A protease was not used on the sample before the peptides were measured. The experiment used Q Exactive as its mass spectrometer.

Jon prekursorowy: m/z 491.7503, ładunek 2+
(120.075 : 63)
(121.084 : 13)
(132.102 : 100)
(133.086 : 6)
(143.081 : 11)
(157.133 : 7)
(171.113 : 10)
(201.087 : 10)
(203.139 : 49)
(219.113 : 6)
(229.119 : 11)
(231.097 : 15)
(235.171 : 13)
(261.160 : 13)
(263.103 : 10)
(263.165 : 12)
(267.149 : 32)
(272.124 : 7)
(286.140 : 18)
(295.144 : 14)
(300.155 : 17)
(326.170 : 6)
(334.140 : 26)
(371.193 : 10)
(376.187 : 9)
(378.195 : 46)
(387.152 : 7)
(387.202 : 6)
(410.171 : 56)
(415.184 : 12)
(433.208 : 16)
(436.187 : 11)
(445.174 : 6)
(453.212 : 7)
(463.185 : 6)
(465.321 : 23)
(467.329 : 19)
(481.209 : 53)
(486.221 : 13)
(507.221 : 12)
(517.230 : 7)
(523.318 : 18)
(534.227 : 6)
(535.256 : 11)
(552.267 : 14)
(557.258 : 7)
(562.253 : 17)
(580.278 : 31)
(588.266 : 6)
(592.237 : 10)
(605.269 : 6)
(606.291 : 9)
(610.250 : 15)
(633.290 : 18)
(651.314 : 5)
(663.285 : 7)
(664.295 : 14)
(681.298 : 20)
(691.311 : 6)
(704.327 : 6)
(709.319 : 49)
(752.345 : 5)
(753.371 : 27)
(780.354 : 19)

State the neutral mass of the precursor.
By the relation M = (m/z − 1.00728) × 2, M is 981.486 Da.

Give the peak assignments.
  132.102 y1+
  203.139 y2+
  267.149 a2+
  272.124 int(EAA)
  286.140 int(DAV)
  295.144 b2+
  300.155 int(AVE)
  334.140 int(FDA)
  371.193 int(AVEA)
  410.171 b3+
  415.184 int(DAVE)
  433.208 int(FDAV)
  453.212 a4+
  481.209 b4+
  580.278 b5+
  691.311 b6-H2O+
  709.319 b6+
  780.354 b7+

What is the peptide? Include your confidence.
FFDAVEAAL
Certainty: 99%

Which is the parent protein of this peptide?
Ceramide transfer protein (CERT1, Q9Y5P4), residues 322 to 330.